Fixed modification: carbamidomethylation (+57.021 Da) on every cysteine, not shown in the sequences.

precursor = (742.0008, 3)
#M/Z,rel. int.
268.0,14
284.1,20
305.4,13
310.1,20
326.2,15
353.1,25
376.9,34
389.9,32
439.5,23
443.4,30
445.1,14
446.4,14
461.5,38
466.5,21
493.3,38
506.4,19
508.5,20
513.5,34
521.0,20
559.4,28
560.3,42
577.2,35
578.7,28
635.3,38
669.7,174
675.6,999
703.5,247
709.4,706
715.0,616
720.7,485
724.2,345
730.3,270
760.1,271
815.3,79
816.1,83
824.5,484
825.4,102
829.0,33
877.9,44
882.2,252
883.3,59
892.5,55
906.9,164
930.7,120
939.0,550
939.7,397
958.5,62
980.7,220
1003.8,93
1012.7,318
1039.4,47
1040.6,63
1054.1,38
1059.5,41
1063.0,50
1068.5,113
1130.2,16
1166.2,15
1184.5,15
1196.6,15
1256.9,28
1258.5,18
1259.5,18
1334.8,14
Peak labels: 461.5 y4, 560.3 y5 +V, 389.9 y7++ +FA, 439.5 y8++ +V, 1040.6 y9 +Y, 521.0 y9++, 760.1 y13++, 824.5 y14++ +E, 939.0 y16++ +ND, 1012.7 y17++ +M(ox), 675.6 y17+++, 1063.0 y18++ +T, 709.4 y18+++, 577.2 b5, 724.2 b12++, 1039.4 b18++, 443.4 y4-H2O, 930.7 y16-NH3++, 1054.1 y18-H2O++, 715.0 b12-H2O++, 669.7 y17-H2O+++ or y17-NH3+++, 882.2 y15++ or b15++, 1003.8 y17-H2O++ or y17-NH3++
Call: VTM(ox)NDEDM(ox)DTYVFAVGTRK
Certainty: 0.99
Modified residues: oxidation on M3 and oxidation on M8
Formula: C93H146N24O35S2
Monoisotopic mass: 2222.9824 Da
Precursor error: -0.8 ppm
Backbone bonds with an ion: 11 of 18
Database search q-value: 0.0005
Precursor neutral mass: 2222.981 Da
Residues whose order the peaks leave open: N4-D5, D7-T10, F13-A14, G16-R18

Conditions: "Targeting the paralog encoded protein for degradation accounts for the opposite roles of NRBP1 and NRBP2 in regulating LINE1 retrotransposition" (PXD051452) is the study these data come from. This sample is of Homo sapiens origin. The protease here was trypsin. The fragment scans are low resolution (about ±0.5 m/z).